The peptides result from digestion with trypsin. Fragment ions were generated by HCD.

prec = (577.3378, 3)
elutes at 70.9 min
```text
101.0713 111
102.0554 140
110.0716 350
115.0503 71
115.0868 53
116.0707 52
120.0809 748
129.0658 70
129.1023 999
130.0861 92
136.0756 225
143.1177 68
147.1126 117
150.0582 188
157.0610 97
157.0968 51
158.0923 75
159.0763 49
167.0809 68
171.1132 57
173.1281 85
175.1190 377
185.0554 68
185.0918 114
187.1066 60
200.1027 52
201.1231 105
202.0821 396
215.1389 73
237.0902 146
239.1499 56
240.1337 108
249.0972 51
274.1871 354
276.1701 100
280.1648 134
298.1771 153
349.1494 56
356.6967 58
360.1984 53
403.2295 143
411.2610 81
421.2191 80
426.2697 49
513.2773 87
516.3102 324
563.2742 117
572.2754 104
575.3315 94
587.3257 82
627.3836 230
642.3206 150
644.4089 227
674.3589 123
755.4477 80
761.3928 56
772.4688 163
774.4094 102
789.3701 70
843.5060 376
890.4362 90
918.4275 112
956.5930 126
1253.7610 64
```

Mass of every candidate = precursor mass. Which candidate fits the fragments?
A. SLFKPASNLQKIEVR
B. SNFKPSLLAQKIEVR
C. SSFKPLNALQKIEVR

B (SNFKPSLLAQKIEVR).

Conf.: confident
Annotated peaks:
m/z 175.1190: y1
m/z 274.1871: y2
m/z 403.2295: y3
m/z 516.3102: y4
m/z 644.4089: y5
m/z 772.4688: y6
m/z 843.5060: y7
m/z 956.5930: y8
m/z 1253.7610: y11
m/z 627.3836: y11^2
m/z 202.0821: b2
m/z 349.1494: b3
m/z 774.4094: b7
m/z 158.0923: y1-NH3
m/z 755.4477: y6-NH3
m/z 185.0554: b2-NH3
m/z 157.0968: int. PS-CO
m/z 167.0809: int. PS-H2O
m/z 173.1281: int. SL-CO
m/z 185.0918: int. PS
m/z 200.1027: int. AQ
m/z 201.1231: int. SL
m/z 276.1701: int. FK
m/z 280.1648: int. PSL-H2O
m/z 298.1771: int. PSL
m/z 411.2610: int. PSLL
m/z 426.2697: int. KPSL
m/z 101.0713: Imm-Q
m/z 102.0554: Imm-E
m/z 120.0809: Imm-F